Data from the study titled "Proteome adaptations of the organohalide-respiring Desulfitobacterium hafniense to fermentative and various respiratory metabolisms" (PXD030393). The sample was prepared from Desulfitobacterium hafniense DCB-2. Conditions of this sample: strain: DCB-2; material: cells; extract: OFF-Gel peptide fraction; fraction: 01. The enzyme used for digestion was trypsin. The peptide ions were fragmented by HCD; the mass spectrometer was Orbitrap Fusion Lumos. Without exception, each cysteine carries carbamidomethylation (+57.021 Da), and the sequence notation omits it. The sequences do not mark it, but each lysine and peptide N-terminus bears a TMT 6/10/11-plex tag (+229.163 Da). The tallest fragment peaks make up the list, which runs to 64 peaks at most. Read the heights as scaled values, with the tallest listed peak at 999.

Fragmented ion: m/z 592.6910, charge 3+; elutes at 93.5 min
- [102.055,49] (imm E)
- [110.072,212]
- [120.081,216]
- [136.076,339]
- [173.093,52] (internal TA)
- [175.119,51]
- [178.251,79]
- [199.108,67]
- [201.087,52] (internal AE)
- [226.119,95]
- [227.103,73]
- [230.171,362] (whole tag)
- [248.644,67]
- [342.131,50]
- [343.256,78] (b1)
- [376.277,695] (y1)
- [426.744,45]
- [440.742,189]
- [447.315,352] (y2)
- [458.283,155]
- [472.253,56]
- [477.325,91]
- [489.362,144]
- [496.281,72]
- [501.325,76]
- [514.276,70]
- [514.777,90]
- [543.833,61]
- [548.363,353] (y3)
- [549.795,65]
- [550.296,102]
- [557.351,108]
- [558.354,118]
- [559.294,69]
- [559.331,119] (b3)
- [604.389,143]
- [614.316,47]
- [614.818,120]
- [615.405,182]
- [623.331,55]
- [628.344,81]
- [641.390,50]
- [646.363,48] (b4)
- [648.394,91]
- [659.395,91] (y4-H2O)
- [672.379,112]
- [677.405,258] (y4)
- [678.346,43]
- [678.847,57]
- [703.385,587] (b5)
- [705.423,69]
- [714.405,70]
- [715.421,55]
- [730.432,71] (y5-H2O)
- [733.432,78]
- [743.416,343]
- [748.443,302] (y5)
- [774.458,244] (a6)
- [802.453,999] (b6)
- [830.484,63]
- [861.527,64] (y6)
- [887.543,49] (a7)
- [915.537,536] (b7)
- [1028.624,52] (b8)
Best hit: LTDSGVIIAETAK, 0.98
Mods: only the fixed ones
Chemical formula: C73[13C]8H140N16[15N]2O25
Monoisotopic mass: 1775.0446 Da
Precursor mass error: +3.7 ppm
Bonds covered: 11 of 12
Observed mass: 1775.051 Da
Order not fixed by the main ion series: T2-D3